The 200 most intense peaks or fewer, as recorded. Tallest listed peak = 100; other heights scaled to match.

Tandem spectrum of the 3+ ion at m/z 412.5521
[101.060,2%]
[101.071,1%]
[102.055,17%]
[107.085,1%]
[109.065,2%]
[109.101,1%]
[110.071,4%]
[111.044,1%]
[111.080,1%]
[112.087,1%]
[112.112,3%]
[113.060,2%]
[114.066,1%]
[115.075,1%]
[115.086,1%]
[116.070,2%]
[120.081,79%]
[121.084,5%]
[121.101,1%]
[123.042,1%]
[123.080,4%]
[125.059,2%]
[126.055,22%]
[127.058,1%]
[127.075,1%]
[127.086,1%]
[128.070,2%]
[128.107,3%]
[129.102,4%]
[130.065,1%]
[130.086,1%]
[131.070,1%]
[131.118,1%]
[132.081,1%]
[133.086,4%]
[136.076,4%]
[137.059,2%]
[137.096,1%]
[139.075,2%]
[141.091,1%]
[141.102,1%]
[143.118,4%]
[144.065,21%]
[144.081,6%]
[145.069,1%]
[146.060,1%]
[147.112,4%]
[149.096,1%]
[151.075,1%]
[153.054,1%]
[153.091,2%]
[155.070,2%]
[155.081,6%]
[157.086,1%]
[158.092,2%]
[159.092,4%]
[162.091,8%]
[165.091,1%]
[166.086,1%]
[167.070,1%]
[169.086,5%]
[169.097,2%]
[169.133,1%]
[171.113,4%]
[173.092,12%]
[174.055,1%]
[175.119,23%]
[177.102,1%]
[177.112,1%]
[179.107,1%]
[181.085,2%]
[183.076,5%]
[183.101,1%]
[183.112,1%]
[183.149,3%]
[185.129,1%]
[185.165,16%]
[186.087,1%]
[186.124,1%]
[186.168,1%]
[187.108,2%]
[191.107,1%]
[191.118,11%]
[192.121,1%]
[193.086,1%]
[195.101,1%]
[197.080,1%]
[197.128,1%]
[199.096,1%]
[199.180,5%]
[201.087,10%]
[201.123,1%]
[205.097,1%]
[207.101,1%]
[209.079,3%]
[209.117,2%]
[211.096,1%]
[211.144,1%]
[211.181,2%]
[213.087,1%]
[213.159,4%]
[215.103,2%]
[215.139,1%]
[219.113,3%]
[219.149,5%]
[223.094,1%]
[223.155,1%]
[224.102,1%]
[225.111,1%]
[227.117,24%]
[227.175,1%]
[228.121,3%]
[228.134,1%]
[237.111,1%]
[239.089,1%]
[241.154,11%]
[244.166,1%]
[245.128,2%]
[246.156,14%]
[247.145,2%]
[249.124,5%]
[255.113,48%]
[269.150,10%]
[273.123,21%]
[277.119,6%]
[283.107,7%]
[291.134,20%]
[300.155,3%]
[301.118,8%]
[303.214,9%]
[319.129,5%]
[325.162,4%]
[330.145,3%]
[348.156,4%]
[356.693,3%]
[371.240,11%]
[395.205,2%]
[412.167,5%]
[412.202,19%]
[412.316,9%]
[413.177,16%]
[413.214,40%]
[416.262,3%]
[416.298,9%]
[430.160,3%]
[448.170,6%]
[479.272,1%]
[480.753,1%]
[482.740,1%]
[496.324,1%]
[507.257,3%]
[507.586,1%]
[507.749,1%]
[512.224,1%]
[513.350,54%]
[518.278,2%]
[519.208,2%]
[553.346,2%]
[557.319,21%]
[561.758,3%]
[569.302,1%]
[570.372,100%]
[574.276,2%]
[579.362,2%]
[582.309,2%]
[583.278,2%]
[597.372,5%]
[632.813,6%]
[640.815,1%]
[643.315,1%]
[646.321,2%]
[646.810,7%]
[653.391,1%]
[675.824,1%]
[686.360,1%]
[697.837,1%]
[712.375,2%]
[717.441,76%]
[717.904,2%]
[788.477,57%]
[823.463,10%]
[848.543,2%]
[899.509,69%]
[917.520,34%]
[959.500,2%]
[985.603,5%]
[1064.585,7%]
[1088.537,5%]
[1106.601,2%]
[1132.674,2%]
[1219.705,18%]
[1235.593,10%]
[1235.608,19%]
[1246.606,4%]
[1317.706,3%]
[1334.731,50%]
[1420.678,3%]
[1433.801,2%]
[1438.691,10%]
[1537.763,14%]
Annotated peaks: y1 +R = 175.119 | y2 +K = 303.214 | y3 +I = 416.298 | y4 +P = 513.350 | y5 +G = 570.372 | y6 +F = 717.441 | y7 +A = 788.477 | y8 +E = 917.520 | y9 +F = 1064.585 | b2 +(ac)-EF = 319.129 | b3 +E = 448.170 | b4 +A = 519.208 | y1-NH3 = 158.092 | y4-NH3 = 496.324 | y5-NH3 = 553.346 | y8-H2O = 899.509 | b2-H2O = 301.118 | b3-H2O = 430.160 | a1 = 144.065 | a2 = 291.134 | internal GP-CO = 127.086 | internal GP = 155.081 | internal EA-CO = 173.092 | internal FG-CO = 177.102 | internal EA-H2O = 183.076 | internal PI-CO = 183.149 | internal AF-CO = 191.118 | internal EA = 201.087 | internal FG = 205.097 | internal PI = 211.144 | internal AF = 219.113 | internal FE-CO = 249.124 | internal FE = 277.119 | internal FEA-H2O = 330.145 | internal FEA = 348.156 | immonium E = 102.055 | immonium R-NH3 = 112.087 | immonium F = 120.081 | immonium F M+1 = 121.084 | a1 M+1 = 145.069 | internal AF-CO M+1 = 192.121
Best candidate: (ac)-EFEAFGPIKR, medium, 80%

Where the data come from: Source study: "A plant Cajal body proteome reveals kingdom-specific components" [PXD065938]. The specimen is from Nicotiana benthamiana. Sample details: material: leaf nuclear fractions and isolated Cajal bodies; extract: fluorescence-activated sorted nuclei and particles, crosslink reversed; method: label-free, Orbitrap Exploris 480, top20 HCD; pooled peak list. The peptides result from digestion with trypsin. The software merged each recognised isotope cluster into one peak at charge 1.